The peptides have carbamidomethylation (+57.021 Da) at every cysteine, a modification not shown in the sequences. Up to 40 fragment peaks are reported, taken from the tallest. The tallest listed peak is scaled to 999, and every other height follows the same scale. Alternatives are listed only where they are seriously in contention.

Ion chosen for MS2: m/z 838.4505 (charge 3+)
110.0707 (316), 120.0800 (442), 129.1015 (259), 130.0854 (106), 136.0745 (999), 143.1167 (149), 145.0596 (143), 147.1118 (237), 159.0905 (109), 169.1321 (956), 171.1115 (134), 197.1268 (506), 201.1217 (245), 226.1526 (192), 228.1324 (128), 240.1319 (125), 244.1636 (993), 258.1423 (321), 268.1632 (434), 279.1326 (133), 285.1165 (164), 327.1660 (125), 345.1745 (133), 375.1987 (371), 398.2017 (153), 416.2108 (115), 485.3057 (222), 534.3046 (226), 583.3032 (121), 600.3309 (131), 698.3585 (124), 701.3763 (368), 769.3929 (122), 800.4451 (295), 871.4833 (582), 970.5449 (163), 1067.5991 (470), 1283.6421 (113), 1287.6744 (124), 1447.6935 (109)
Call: SGLSAVNYLHALGYPVAVTDAGLPK [confident, 99%]
Molecular formula: C115H181N29O34 | Mass error: -1.2 ppm | Matched intensity: 84% | Backbone bonds with an ion: 14 of 24 | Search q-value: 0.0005 | Neutral mass: 2512.330 Da | Order not fixed by the main ion series: S1-G2, V6-L12, G13-Y14, A21-L23
Peak annotations: 147.1118 y1; 244.1636 y2; 485.3057 y5; 600.3309 y6; 701.3763 y7; 800.4451 y8; 871.4833 y9; 970.5449 y10; 1067.5991 y11; 534.3046 y11^2; 1287.6744 y13; 145.0596 b2; 258.1423 b3; 345.1745 b4; 416.2108 b5; 129.1015 y1-H2O; 130.0854 y1-NH3; 226.1526 y2-H2O; 583.3032 y6-NH3; 240.1319 b3-H2O; 327.1660 b4-H2O; 398.2017 b5-H2O; 143.1167 GL-CO internal; 169.1321 PV-CO internal; 171.1115 GL internal; 197.1268 PV internal; 201.1217 LS internal; 268.1632 PVA internal; 110.0707 immonium H; 136.0745 immonium Y

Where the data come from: Digestion enzyme: trypsin. Recorded with HCD fragmentation (instrument: Q Exactive).